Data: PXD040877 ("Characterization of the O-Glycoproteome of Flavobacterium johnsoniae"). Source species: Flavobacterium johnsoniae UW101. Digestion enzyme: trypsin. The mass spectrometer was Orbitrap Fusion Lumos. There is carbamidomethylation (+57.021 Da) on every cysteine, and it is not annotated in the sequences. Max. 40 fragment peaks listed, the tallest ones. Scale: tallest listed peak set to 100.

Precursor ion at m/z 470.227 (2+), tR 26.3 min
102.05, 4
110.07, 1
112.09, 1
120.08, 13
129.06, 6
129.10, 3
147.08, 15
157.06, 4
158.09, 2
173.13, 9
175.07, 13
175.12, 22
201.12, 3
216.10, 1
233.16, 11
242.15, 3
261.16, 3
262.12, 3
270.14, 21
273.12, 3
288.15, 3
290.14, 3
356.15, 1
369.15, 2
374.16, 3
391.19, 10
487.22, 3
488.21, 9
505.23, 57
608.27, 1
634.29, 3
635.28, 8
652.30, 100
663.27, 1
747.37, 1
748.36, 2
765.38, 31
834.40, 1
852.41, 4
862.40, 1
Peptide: SSLFNTDR (0.99)
PTMs: none | Monoisotopic mass: 938.4458 Da | Matched intensity: 94% | Cleavages seen: 7 of 7 | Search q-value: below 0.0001 | Stretches of unproven order: none
Ion assignments: 175.12 (y1), 290.14 (y2), 391.19 (y3), 505.23 (y4), 652.30 (y5), 765.38 (y6), 852.41 (y7), 175.07 (b2), 288.15 (b3), 158.09 (y1-NH3), 273.12 (y2-NH3), 374.16 (y3-NH3), 487.22 (y4-H2O), 488.21 (y4-NH3), 634.29 (y5-H2O), 635.28 (y5-NH3), 747.37 (y6-H2O), 748.36 (y6-NH3), 834.40 (y7-H2O), 157.06 (b2-H2O), 270.14 (b3-H2O), 147.08 (a2), 173.13 (internal SL-CO), 201.12 (internal SL), 216.10 (internal NT), 233.16 (internal LF-CO), 261.16 (internal LF), 262.12 (internal FN), 112.09 (imm. R-NH3), 120.08 (imm. F)